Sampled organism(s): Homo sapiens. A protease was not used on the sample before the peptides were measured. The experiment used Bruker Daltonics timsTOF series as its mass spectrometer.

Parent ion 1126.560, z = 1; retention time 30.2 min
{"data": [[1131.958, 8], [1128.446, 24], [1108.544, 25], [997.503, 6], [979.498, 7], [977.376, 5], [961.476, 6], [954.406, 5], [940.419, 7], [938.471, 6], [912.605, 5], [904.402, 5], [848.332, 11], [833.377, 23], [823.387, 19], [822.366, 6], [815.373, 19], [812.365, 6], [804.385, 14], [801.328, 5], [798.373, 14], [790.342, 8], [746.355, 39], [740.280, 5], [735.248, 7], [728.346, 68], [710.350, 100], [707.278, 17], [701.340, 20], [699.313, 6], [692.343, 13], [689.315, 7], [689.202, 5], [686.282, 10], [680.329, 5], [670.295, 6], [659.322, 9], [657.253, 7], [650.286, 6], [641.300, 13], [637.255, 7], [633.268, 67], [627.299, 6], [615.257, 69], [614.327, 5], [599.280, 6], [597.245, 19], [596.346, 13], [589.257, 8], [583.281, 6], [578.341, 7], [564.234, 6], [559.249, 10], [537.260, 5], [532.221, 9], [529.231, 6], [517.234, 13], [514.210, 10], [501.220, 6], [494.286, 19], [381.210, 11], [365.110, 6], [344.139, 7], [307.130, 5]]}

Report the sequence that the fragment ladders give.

Precursor: m/z 1126.560; charge: 1+; neutral mass: 1125.553 Da.

Beginning at water plus a proton (19.018), read the y ions from the C-terminus:
y(n) 381.210: +362.192 = a gap (residues unknown)
y(n) 494.286: +113.076 = L/I
y(n) 710.350: +216.064 = a gap that fits D + T, or E + S (order open)
y(n) 938.471: +228.121 = a gap that fits D + L/I, or E + V (order open)
Remaining mass between the last y ion and MH+: 188.09 = a gap that fits S + T (order open)

The b series is read from the N-terminus and starts from a proton (1.007):
b(n) 532.221: +531.214 = a gap (residues unknown)
b(n) 633.268: +101.047 = T
b(n) 746.355: +113.087 = L/I
b(n) 833.377: +87.022 = S
b(n) 961.476: +128.099 = K
Step from the final b ion to the whole peptide (MH+ - H2O): 147.07 = F

b 532.221 plus y 710.350 differs from the neutral mass plus two protons by 115.00 = D

What the steps support is {188.09}{228.121}DTLSKF; they leave the rest open. L = Leu or Ile.

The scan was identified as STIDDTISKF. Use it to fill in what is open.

The gap of 188.09 is ST, calculated 188.080.
The gap of 228.121 is ID, calculated 228.111.
Calculated mass 1125.555 Da; observed 1125.553 Da.

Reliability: 99%
Ion assignments:
  344.139 int(IDD)
  381.210 y3
  494.286 y4
  514.210 b5-18
  532.221 b5
  615.257 b6-18
  633.268 b6
  692.343 y6-18
  710.350 y6
  728.346 b7-18
  746.355 b7
  815.373 b8-18
  833.377 b8
  938.471 y8
  961.476 b9
  1108.544 parent-18